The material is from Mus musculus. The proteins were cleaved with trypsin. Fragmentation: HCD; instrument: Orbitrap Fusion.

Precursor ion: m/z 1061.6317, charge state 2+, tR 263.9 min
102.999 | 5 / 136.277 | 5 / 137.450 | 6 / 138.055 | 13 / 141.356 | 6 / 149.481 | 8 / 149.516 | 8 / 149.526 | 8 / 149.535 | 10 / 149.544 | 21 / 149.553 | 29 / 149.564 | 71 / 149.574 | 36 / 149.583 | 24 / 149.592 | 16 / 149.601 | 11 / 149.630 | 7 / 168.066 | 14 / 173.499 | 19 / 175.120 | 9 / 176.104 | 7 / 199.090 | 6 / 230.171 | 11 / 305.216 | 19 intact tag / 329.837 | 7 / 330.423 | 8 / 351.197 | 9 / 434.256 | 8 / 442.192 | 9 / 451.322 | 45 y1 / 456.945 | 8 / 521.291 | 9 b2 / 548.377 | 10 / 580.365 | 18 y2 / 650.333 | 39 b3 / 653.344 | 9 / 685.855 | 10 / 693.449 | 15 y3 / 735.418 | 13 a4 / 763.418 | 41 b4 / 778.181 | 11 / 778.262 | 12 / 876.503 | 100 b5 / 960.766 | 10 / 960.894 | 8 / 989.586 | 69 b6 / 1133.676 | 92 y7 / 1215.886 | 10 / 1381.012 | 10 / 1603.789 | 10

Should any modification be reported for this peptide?
Yes, the peptide carries a TMTpro tag on the N-terminus and a TMTpro tag on K13.

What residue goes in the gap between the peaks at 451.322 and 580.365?
A gap of 129.043 fits glutamate (E), residue mass 129.043.

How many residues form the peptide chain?
Peptide length = 13 residues.

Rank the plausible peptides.
* [TMTpro]-SEEILIPTEIIEK[TMTpro]	99%